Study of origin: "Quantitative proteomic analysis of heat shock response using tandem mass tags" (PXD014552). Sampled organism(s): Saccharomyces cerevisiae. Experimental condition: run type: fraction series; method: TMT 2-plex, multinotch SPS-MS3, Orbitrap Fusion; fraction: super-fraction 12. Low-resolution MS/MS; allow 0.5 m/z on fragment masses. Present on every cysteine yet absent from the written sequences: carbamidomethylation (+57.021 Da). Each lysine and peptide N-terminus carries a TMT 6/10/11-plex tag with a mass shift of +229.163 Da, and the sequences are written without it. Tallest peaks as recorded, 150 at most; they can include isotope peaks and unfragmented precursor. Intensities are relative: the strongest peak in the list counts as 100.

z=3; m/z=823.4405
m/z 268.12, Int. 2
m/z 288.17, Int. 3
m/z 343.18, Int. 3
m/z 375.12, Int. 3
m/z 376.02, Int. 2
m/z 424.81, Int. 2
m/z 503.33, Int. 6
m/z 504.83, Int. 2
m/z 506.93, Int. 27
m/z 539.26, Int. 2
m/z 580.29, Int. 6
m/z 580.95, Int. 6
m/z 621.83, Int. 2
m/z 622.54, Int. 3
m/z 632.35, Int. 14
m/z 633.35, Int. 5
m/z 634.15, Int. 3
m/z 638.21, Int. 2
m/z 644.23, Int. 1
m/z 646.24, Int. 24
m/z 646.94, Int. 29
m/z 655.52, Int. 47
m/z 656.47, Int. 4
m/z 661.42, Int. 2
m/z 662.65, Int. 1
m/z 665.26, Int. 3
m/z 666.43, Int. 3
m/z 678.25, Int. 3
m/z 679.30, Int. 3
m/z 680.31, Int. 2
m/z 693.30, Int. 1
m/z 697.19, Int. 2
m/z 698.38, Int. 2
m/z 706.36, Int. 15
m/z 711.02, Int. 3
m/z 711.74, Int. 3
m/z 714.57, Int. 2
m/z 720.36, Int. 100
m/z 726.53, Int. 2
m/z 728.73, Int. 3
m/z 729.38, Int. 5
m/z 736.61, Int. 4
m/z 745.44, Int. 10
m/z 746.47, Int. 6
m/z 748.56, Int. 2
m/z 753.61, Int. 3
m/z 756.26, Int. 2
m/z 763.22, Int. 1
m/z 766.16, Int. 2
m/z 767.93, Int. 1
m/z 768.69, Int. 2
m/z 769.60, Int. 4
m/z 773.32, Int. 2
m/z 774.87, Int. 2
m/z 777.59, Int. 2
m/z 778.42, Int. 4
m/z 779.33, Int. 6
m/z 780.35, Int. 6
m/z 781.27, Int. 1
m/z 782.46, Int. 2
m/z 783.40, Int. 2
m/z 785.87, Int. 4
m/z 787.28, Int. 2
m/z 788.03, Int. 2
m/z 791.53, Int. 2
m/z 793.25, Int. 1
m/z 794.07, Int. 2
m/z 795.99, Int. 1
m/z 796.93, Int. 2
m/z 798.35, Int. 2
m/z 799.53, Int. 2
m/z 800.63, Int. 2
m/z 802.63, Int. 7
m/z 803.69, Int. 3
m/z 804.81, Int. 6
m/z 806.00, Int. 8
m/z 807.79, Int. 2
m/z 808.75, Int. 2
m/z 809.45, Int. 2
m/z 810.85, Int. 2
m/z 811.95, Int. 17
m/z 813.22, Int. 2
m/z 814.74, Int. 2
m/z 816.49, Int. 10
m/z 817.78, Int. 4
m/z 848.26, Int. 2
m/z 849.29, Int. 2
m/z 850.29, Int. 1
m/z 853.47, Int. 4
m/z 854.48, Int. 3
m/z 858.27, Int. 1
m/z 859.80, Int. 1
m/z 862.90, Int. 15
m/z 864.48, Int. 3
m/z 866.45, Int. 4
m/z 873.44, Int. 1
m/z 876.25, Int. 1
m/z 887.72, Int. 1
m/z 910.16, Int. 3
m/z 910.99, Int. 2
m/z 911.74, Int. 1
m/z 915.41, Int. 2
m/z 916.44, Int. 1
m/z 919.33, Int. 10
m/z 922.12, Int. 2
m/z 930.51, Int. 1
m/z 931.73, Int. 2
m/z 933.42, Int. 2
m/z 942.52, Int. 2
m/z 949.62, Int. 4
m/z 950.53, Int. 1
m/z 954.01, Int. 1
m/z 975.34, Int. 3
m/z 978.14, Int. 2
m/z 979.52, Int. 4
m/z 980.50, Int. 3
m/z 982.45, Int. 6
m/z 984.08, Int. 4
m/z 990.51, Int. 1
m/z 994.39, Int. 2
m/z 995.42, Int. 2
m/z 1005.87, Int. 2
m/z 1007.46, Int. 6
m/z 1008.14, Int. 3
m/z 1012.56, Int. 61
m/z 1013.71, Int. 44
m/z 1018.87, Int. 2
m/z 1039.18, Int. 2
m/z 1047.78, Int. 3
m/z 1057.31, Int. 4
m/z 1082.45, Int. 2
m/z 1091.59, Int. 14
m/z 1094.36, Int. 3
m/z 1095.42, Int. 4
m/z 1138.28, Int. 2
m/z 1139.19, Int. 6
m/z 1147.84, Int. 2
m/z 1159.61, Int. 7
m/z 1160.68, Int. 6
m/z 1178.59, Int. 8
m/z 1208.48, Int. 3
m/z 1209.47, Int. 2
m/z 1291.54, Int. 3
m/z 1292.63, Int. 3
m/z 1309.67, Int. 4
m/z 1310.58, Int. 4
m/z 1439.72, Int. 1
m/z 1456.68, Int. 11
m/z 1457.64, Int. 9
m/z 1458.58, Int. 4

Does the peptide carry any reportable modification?
None.

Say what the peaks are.
y(2) +LR 288.17 | y(3) +S 375.12 | y(4) +Q 503.33 | y(5) +E 632.35 | y(6) +L 745.44 | y(7) +A 816.49 | y(8) +V 915.41 | y(9) +P 1012.56 | y(9)^2+ 506.93 | y(10) +F 1159.61 | y(10)^2+ 580.29 | b(1) +L 343.18 | b(4) +YCI 779.33 | b(5) +S 866.45 | b(6) +L 979.52 | b(9) +DNT 1309.67 | b(9)^2+ 655.52 | b(10) +F 1456.68 | b(13)^2+ +PVA 862.90 | b(14)^2+ +L 919.33 | b(9)-H2O^2+ 646.24 | b(10)-H2O^2+ 720.36 | y(5) M+1 633.35 | y(6) M+1 746.47 | y(8) M+1 916.44 | y(9) M+1 1013.71 | b(10) M+1 1457.64

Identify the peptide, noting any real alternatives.
LYCISLDNTFPVALEQSLR (almost certain)

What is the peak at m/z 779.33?
For m/z 779.33, the assignment is b(4): the first 4 residues (LYCI), charge 1+.

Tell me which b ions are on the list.
b1, b4, b5, b6, b9, b10, b13 and b14.